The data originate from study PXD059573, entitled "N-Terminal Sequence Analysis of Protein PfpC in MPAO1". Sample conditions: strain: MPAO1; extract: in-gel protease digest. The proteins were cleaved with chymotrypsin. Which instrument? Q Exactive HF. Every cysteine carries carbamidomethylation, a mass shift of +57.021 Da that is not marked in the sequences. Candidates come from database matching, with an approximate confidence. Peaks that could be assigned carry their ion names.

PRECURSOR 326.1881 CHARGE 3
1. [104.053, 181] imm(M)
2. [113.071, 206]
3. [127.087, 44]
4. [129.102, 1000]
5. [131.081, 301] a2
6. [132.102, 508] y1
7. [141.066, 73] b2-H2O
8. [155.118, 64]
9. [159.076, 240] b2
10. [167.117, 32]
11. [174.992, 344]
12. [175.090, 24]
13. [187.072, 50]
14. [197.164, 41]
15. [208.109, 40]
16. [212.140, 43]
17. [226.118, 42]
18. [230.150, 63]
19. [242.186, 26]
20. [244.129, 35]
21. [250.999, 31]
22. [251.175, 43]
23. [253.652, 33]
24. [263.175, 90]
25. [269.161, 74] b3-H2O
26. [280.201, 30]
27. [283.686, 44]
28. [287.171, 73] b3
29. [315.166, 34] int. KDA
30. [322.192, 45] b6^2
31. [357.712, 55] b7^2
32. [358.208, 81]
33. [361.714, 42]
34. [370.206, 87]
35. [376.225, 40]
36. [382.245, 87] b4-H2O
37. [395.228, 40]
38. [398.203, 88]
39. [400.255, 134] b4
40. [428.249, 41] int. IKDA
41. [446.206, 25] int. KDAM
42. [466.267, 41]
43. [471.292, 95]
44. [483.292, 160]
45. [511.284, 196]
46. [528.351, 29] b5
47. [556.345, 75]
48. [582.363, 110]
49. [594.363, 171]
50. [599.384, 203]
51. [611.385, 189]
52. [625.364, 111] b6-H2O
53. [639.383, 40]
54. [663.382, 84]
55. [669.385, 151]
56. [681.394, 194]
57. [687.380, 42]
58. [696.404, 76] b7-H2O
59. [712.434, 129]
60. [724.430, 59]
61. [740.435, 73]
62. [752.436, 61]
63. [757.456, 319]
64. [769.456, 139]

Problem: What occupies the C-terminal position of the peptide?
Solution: L/I, leucine or isoleucine.

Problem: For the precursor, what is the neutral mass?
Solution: The neutral mass is 975.542 Da, from (m/z − 1.00728) × 3.

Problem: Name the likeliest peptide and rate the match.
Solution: GTKIKDAMI
Reliability: 99%

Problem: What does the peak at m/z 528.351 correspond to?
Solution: mz=528.351; ion=b5; description=the first 5 residues (GTKIK), charge 1+

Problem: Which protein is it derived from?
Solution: Chymotrypsinogen A (P00766, Bos taurus), residues 173 to 181.

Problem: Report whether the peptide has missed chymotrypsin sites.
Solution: Missed sites: 0.